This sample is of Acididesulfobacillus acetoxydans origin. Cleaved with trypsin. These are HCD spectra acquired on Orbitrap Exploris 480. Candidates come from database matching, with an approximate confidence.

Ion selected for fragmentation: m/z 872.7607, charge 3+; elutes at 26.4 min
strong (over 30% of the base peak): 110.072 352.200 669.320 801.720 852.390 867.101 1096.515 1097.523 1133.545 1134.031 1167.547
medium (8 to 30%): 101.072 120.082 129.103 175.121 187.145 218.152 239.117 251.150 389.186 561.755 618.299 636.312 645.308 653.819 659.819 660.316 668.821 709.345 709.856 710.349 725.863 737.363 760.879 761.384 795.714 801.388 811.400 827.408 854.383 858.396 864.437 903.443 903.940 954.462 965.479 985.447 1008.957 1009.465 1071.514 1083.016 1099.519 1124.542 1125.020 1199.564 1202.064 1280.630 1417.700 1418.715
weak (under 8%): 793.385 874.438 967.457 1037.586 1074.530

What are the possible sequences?
TLHTEQTPYQHLAMIDTEQFGR [99%]

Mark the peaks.
110.072 [immonium H], 1167.547 [y10], 352.200 [b3], 1097.523 [y9+i], 1096.515 [y9], 669.320 [b11^2+i], 852.390 [y7], 668.821 [b11^2], 1280.630 [y11], 737.363 [y6], 1199.564 [b10], 965.479 [y8], 811.400 [b7], 903.940 [y15^2+i], 710.349 [b6], 1009.465 [y17-NH3^2], 187.145 [a2], 903.443 [y15^2], 618.299 [y5-H2O], 660.316 [b11-NH3^2], 760.879 [b13^2], 1418.715 [y12+i], 709.345 [y12^2], 659.819 [b11-H2O^2], 1417.700 [y12], 239.117 [int. HT], 101.072 [immonium Q], 251.150 [int. LH], 636.312 [y5], 120.082 [immonium F], 1071.514 [b9], 1124.542 [y19-NH3^2], 389.186 [int. PYQ], 175.121 [y1], 874.438 [b15-NH3^2], 793.385 [b7-H2O]

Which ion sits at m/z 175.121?
The ion observed at m/z 175.121 is y1. It represents the last residue (R), charge 1+.

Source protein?
Polyamine aminopropyltransferase (speE, A0A8S0W6K7), residues 22 to 43.

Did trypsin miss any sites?
None present.

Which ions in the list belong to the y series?
y1, y5, y6, y7, y8, y9, y10, y11, y12 and y15.